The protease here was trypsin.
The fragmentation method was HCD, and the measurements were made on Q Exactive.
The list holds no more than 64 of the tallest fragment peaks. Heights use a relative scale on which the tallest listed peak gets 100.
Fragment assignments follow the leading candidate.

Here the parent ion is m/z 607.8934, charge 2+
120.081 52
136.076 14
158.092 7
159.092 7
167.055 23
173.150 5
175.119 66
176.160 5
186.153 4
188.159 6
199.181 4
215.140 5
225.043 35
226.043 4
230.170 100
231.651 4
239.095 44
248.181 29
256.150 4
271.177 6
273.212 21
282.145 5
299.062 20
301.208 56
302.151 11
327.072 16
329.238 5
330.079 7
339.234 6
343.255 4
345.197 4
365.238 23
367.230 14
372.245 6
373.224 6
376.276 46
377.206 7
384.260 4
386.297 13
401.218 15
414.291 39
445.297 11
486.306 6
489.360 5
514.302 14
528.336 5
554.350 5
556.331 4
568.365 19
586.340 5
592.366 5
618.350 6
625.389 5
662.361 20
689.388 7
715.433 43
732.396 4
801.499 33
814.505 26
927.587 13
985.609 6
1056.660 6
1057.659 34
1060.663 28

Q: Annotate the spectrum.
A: Imm-F = 120.081, y1-NH3 = 158.092, y1 = 175.119, tag ion = 230.170, y2-NH3 = 271.177, a1 = 273.212, b1 = 301.208, int PGF = 302.151, y3-NH3 = 384.260, a2 = 386.297, int PGFV = 401.218, b2 = 414.291, int PGFVL = 514.302, b4 = 568.365, b5 = 715.433, y7 = 801.499, b6 = 814.505, b7 = 927.587

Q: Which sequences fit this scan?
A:
1) [TMT6plex]-ALPGFVLLR (confidence 0.99)

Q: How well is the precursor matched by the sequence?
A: The computed m/z is 607.8948; the error is therefore -2.2 ppm.

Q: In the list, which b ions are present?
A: b1, b2, b4, b5, b6 and b7.